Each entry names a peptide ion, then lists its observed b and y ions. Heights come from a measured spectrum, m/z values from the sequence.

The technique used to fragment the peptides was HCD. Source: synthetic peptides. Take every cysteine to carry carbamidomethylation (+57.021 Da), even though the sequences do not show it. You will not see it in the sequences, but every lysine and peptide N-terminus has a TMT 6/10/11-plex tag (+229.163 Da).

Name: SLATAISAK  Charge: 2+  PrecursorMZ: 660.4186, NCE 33
1003.63 ... 13.0 = y(8)
944.56 ... 11.0 = b(8)
890.55 ... 23.0 = y(7)
873.52 ... 9.0 = b(7)
819.51 ... 21.0 = y(6)
786.49 ... 29.0 = b(6)
718.47 ... 17.0 = y(5)
673.41 ... 31.0 = b(5)
647.43 ... 25.0 = y(4)
602.37 ... 21.0 = b(4)
534.34 ... 38.0 = y(3)
502.32 ... 7.0 = y(8)++
501.32 ... 29.0 = b(3)
447.31 ... 20.0 = y(2)
430.29 ... 100.0 = b(2)
376.28 ... 59.0 = y(1)
317.20 ... 27.0 = b(1)

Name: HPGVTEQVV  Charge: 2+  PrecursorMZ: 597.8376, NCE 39
978.52 ... 13.0 = b(7)
850.46 ... 23.0 = b(6)
721.42 ... 11.0 = b(5)
620.37 ... 35.0 = b(4)
539.30 ... 2.0 = b(8)++
521.30 ... 19.0 = b(3)
489.76 ... 30.0 = b(7)++
464.28 ... 2.0 = b(2)
425.73 ... 40.0 = b(6)++
367.23 ... 100.0 = b(1)
361.21 ... 19.0 = b(5)++
345.21 ... 1.0 = y(3)
310.69 ... 25.0 = b(4)++
217.15 ... 9.0 = y(2)
118.09 ... 5.0 = y(1)

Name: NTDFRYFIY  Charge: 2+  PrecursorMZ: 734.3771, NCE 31
1286.67 ... 2.0 = b(8)
1173.59 ... 4.0 = b(7)
1124.54 ... 6.0 = y(8)
1023.49 ... 4.0 = y(7)
908.47 ... 100.0 = y(6)
761.40 ... 1.0 = y(5)
707.36 ... 4.0 = b(4)
643.84 ... 26.0 = b(8)++
587.30 ... 25.0 = b(7)++
560.29 ... 87.0 = b(3)
513.76 ... 5.0 = b(6)++
445.26 ... 3.0 = b(2)
432.23 ... 14.0 = b(5)++
344.21 ... 6.0 = b(1)
295.17 ... 4.0 = y(2)
182.08 ... 2.0 = y(1)

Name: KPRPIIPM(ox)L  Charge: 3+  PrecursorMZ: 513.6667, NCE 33
952.56 ... 2.0 = y(8)
704.45 ... 19.0 = b(8)++
630.93 ... 4.0 = b(7)++
587.43 ... 1.0 = b(1)
582.41 ... 100.0 = b(6)++
525.86 ... 17.0 = b(5)++
420.79 ... 2.0 = b(3)++
376.19 ... 30.0 = y(3)
294.22 ... 6.0 = b(1)++
279.14 ... 5.0 = y(2)
132.10 ... 9.0 = y(1)

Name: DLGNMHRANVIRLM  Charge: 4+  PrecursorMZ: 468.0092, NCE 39
816.48 ... 10.7 = y(7)
760.39 ... 3.6 = b(5)
745.44 ... 4.8 = y(6)
706.37 ... 6.0 = y(12)++
677.86 ... 4.8 = y(11)++
669.35 ... 6.0 = b(10)++
629.35 ... 33.3 = b(4)
620.84 ... 20.2 = y(10)++
619.82 ... 9.5 = b(9)++
562.80 ... 1.2 = b(8)++
555.32 ... 67.9 = y(9)++
532.33 ... 35.7 = y(4)
527.28 ... 2.4 = b(7)++
515.30 ... 52.4 = b(3)
486.79 ... 20.2 = y(8)++
458.28 ... 39.3 = b(2)
419.24 ... 21.4 = y(3)
375.53 ... 2.4 = b(8)+++
370.55 ... 4.8 = y(9)+++
351.85 ... 2.4 = b(7)+++
345.20 ... 100.0 = b(1)
263.14 ... 4.8 = y(2)
150.06 ... 25.0 = y(1)

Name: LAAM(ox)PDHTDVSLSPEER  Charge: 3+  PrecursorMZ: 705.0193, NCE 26
1481.69 ... 3.0 = y(13)
1384.63 ... 2.0 = y(12)
1269.61 ... 9.0 = y(11)
1132.55 ... 63.0 = y(10)
1031.50 ... 70.0 = y(9)
981.50 ... 3.0 = b(7)
969.97 ... 8.0 = b(16)++
916.47 ... 49.0 = y(8)
905.45 ... 19.0 = b(15)++
885.90 ... 5.0 = y(16)++
850.38 ... 2.0 = y(15)++
844.44 ... 37.0 = b(6)
840.93 ... 1.0 = b(14)++
817.41 ... 92.0 = y(7)
814.86 ... 1.0 = y(14)++
792.40 ... 23.0 = b(13)++
748.88 ... 14.0 = b(12)++
741.35 ... 24.0 = y(13)++
730.37 ... 33.0 = y(6)
692.34 ... 29.0 = b(11)++
648.83 ... 58.0 = b(10)++
635.31 ... 60.0 = y(11)++
632.36 ... 49.0 = b(4)
617.29 ... 52.0 = y(5)
599.29 ... 100.0 = b(9)++
566.78 ... 2.0 = y(10)++
541.78 ... 52.0 = b(8)++
530.26 ... 36.0 = y(4)
491.25 ... 77.0 = b(7)++
485.33 ... 23.0 = b(3)
414.29 ... 7.0 = b(2)
343.25 ... 11.0 = b(1)
304.16 ... 58.0 = y(2)
175.12 ... 28.0 = y(1)

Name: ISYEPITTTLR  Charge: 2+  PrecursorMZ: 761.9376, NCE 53
819.45 ... 8.0 = b(5)
801.48 ... 11.0 = y(7)
722.39 ... 100.0 = b(4)
593.35 ... 57.0 = b(3)
591.35 ... 3.0 = y(5)
490.30 ... 8.0 = y(4)
430.29 ... 99.0 = b(2)
389.25 ... 11.0 = y(3)
343.25 ... 73.0 = b(1)
288.20 ... 21.0 = y(2)
175.12 ... 97.0 = y(1)

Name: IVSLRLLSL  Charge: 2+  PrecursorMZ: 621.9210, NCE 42
900.59 ... 88.9 = y(8)
801.52 ... 27.8 = y(7)
714.49 ... 9.3 = y(6)
642.44 ... 44.4 = b(4)
601.40 ... 18.5 = y(5)
556.37 ... 27.8 = b(8)++
529.35 ... 94.4 = b(3)
512.86 ... 22.2 = b(7)++
456.32 ... 20.4 = b(6)++
442.32 ... 90.7 = b(2)
399.77 ... 100.0 = b(5)++
343.25 ... 90.7 = b(1)
219.13 ... 44.4 = y(2)
132.10 ... 16.7 = y(1)